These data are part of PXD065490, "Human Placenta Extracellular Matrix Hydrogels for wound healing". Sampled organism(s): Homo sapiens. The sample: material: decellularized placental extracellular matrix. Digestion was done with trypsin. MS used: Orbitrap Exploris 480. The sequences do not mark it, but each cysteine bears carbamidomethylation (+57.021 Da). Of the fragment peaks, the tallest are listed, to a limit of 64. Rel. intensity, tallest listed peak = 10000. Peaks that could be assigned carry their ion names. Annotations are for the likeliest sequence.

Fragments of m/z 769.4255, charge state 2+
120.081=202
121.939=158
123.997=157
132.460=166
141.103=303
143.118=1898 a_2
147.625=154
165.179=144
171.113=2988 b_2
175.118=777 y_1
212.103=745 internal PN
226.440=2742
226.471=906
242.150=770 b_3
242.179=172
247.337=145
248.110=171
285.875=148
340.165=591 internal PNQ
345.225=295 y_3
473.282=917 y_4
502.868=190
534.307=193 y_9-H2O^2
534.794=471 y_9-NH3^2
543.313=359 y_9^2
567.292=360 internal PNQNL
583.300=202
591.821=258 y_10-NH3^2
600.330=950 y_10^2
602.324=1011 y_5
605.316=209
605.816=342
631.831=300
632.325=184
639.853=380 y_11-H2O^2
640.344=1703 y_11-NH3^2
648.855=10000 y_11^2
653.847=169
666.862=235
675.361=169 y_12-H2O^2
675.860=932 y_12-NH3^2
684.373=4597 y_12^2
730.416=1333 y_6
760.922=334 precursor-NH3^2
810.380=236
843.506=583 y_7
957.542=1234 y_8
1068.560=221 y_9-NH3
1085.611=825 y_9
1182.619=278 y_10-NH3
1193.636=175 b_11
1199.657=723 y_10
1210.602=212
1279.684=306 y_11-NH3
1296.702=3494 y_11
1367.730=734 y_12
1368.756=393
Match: AVAPNQNLKEQGLR
Certainty: 99%
Modifications: none
Explained intensity: 83%
Backbone bonds with an ion: 11 of 13
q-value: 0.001
Protein match: Collagen alpha-2(VI) chain (COL6A2, P12110)
Order not fixed by the main ion series: A1-V2, G12-L13